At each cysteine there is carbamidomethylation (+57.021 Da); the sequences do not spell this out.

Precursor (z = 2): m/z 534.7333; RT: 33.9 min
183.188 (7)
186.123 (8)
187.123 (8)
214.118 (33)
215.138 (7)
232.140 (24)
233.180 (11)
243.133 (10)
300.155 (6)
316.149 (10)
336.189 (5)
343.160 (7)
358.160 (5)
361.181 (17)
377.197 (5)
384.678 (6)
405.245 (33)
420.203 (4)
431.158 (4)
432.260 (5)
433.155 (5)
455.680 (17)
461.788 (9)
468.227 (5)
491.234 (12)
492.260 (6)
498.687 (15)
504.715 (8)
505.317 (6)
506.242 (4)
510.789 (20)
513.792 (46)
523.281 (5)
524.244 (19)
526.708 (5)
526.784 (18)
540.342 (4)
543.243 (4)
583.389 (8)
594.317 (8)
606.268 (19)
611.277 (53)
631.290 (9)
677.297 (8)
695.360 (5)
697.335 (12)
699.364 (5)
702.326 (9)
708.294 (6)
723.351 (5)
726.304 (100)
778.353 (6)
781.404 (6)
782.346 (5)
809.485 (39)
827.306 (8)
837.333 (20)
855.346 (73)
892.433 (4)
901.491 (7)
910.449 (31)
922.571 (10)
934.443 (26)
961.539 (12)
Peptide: [Carbamyl]-GLEDSYEGR
P(correct): 0.99
Formula: C43H65N13O19
Explained intensity: 37%
Bonds covered: 6 of 8
Source protein: Putative phospholipase B-like 2 (PLBD2, Q8NHP8)
Taxon: Homo sapiens
Order taken from the database: G1-L2, G8-R9
Peaks accounted for: 232.14 is y2 | 361.18 is y3 | 524.24 is y4 | 611.28 is y5 | 726.30 is y6 | 855.35 is y7 | 214.12 is b2 | 343.16 is b3 | 186.12 is a2 | 358.16 is int(LED)

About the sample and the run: The sample is from Homo sapiens. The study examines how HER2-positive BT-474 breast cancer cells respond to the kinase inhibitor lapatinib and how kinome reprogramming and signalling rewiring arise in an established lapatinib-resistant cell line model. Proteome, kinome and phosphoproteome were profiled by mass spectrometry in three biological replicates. Experimental condition: strain: BT-474; material: cultured breast cancer cells; extract: full proteome, hydrophilic strong anion exchange fractionation; fraction: 19. Peptides were produced with trypsin as the protease. Dissociation method: HCD.